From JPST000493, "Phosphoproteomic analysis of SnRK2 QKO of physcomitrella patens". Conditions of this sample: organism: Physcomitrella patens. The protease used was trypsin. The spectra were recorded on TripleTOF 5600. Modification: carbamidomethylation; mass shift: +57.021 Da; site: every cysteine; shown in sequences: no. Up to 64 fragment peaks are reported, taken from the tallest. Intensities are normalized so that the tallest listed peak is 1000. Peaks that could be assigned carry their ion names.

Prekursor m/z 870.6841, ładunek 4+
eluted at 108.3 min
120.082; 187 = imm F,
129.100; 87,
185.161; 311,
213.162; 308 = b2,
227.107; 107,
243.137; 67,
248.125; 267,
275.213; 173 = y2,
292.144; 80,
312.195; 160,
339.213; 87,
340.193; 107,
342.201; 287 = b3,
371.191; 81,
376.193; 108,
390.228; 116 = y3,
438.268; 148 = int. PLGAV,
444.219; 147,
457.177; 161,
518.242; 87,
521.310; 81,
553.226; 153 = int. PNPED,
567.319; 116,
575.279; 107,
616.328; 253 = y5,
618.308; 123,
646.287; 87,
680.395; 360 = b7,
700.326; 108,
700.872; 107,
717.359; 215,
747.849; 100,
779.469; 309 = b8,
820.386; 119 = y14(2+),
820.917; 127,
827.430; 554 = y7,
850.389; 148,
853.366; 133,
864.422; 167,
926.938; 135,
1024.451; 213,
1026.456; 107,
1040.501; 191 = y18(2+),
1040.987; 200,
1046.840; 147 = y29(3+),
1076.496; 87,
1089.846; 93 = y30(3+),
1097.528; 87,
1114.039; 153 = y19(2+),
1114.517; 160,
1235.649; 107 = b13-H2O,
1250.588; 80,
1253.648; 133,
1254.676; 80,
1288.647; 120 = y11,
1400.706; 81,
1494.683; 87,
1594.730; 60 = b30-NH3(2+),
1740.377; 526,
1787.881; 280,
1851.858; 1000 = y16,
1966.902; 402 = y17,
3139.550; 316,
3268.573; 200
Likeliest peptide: VLEPLGAVTTGSQFLDPDGM[+15.9949]FPNHIPNPEDKK
P(correct): 90%
Lower-ranked matches: none
PTMs: oxidation on M20
Cleavages seen: 14 of 31
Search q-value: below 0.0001
Neutral mass: 3478.707 Da